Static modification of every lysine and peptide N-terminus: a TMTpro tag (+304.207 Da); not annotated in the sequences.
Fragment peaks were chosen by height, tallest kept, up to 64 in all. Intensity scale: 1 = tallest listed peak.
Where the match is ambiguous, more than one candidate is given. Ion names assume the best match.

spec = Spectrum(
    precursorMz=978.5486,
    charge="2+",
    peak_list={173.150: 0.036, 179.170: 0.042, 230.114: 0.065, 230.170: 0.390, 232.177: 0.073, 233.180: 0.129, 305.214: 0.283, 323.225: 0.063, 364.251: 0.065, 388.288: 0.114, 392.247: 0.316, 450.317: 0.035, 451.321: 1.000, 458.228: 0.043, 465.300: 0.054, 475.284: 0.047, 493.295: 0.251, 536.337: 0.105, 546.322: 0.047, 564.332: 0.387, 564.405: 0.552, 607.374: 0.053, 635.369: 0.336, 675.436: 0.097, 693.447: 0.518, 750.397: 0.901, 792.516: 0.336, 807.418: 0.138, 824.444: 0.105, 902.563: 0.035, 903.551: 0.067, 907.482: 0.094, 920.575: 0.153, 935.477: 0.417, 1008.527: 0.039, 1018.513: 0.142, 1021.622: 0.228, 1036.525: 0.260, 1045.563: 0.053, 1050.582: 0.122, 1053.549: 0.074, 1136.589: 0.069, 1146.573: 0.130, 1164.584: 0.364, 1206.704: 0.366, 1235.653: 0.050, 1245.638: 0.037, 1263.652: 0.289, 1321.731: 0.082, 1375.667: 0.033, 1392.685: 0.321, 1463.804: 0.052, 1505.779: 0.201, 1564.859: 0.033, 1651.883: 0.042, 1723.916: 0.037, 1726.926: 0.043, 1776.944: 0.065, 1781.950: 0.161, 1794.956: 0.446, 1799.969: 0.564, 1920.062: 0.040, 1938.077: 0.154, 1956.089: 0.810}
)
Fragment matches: 451.321 (y1 +K) | 564.405 (y2 +I) | 693.447 (y3 +E) | 792.516 (y4 +V) | 920.575 (y5 +Q) | 1021.622 (y6 +T) | 1206.704 (y8 +GQ) | 1321.731 (y9 +D) | 1463.804 (y11 +AA) | 1564.859 (y12 +T) | 392.247 (b1 +S) | 493.295 (b2 +T) | 564.332 (b3 +A) | 635.369 (b4 +A) | 750.397 (b5 +D) | 807.418 (b6 +G) | 935.477 (b7 +Q) | 1036.525 (b8 +T) | 1164.584 (b9 +Q) | 1263.652 (b10 +V) | 1392.685 (b11 +E) | 1505.779 (b12 +I) | 675.436 (y3-H2O) | 902.563 (y5-H2O) | 903.551 (y5-NH3) | 475.284 (b2-H2O) | 546.322 (b3-H2O) | 1018.513 (b8-H2O) | 1146.573 (b9-H2O) | 1245.638 (b10-H2O) | 1375.667 (b11-NH3) | 364.251 (a1) | 465.300 (a2) | 536.337 (a3) | 607.374 (a4) | 907.482 (a7) | 1008.527 (a8) | 1136.589 (a9) | 1235.653 (a10) | 1956.089 (parent) | 230.114 (int(QT)) | 458.228 (int(TQVE)) | 305.214 (intact tag)
Top hit: STAADGQTQVEIK
Probability correct: 0.99
Mods: only the fixed ones
Elemental formula: C71[13C]14H144N18[15N]4O29
Calculated mass: 1955.0821 Da
Share of listed intensity explained: 78%
Bonds covered: 12 of 12
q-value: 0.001
Source protein: Stress-70 protein, mitochondrial (HSPA9, P38646)
Position in protein: 473-485
Measured neutral mass: 1955.083 Da
Order not shown by the fragments: none

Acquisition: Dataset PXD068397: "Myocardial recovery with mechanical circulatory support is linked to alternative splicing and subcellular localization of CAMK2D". The sample originates from Homo sapiens. The study seeks molecular signatures of myocardial recovery (reverse remodeling) after left ventricular assist device support in heart failure. Paired pre- and post-LVAD myocardial samples from responders and non-responders, plus non-failing control hearts, were profiled by RNA-seq and TMT proteomics and phosphoproteomics, with follow-up in rodent cardiomyocytes and engineered heart tissues. Protease used: trypsin. Mass spectrometer used: Q Exactive HF-X. Where isotope peaks gave a fragment's charge, it was converted to its singly charged m/z.